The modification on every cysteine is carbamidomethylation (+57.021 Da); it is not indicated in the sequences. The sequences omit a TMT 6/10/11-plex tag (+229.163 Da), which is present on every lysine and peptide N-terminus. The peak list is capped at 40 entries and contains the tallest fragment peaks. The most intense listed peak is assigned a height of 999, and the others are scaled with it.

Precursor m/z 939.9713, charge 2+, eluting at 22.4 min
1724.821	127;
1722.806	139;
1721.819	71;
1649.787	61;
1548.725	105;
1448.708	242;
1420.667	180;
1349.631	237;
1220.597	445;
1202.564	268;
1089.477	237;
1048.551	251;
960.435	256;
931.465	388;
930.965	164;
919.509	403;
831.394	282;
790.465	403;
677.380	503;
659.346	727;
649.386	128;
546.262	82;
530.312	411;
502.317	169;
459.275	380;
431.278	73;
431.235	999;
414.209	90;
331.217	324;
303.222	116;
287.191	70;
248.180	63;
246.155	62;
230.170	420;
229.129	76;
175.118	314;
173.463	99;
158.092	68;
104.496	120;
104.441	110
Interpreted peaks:
431.235 → y_4
659.346 → y_6
677.380 → b_4
1220.597 → b_9
230.170 → intact tag
530.312 → b_3
790.465 → b_5
919.509 → b_6
931.465 → precursor-NH3 2+
459.275 → b_2
331.217 → b_1
175.118 → y_1
831.394 → y_8
1202.564 → y_11
960.435 → y_9
1048.551 → b_7
1448.708 → b_11
1349.631 → y_12
1089.477 → y_10
1420.667 → y_13
502.317 → a_3
930.965 → precursor-H2O 2+
649.386 → a_4
303.222 → a_1
1548.725 → y_14
414.209 → y_4-NH3
546.262 → y_5
229.129 → y_2-NH3
431.278 → a_2
158.092 → y_1-NH3
246.155 → y_2
Likeliest peptide: TQAFLEEGDLDNAAR
P(correct): 99%
Modifications: only the fixed ones
Chemical formula: C77[13C]4H128N21[15N]O29
Calculated mass: 1877.9322 Da
Mass error: -2.2 ppm
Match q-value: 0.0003
Organism: Chaetomium thermophilum
Neutral mass: 1877.928 Da
Residues the ladder does not order: G8-D9, N12-A13

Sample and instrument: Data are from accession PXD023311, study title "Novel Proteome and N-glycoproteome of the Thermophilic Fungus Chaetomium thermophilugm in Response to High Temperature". Sample organism: Thermochaetoides thermophila. Experimental condition: strain: CGMCC 3.17990; material: mycelium; medium: CCM medium; time: 3 days growth; temperature: 30, 50 and 55 °C mixed in one TMT set; fraction: 1. The proteins had been digested by trypsin. Instrument: Q Exactive Plus (fragmentation by HCD).